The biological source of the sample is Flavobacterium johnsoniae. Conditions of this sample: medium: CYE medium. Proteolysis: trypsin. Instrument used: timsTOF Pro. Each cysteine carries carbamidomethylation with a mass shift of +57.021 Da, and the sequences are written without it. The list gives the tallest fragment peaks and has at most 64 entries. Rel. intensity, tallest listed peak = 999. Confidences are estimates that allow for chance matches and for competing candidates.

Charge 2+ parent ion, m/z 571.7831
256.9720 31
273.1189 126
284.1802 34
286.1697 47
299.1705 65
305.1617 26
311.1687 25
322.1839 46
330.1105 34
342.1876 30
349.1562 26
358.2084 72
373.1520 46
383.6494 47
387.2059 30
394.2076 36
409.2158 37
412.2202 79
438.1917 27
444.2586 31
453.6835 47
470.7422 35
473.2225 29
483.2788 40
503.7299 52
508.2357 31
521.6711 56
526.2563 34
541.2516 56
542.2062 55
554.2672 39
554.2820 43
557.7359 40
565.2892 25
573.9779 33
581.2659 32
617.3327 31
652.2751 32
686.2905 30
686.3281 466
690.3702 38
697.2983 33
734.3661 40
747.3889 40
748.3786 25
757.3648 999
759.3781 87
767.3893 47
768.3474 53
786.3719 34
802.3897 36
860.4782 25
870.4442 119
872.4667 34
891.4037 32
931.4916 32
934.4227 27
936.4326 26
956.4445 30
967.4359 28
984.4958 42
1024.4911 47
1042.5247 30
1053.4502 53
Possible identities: {"TGNLANYSFR": "99%"}
Elemental formula: C50H75N15O16
Theoretical neutral mass: 1141.5516 Da
Intensity explained: 50%
Bonds covered: 6 of 9
Organism: Flavobacterium johnsoniae
Order not shown by the fragments: T1-G2, N6-Y7, F9-R10
Labelled peaks: {"757.3648": "y6", "686.3281": "y5", "273.1189": "b3", "870.4442": "y7", "299.1705": "internal NLA", "1024.4911": "y9-17", "322.1839": "y2", "984.4958": "y8", "554.2672": "b6-17", "409.2158": "y3", "305.1617": "y2-17"}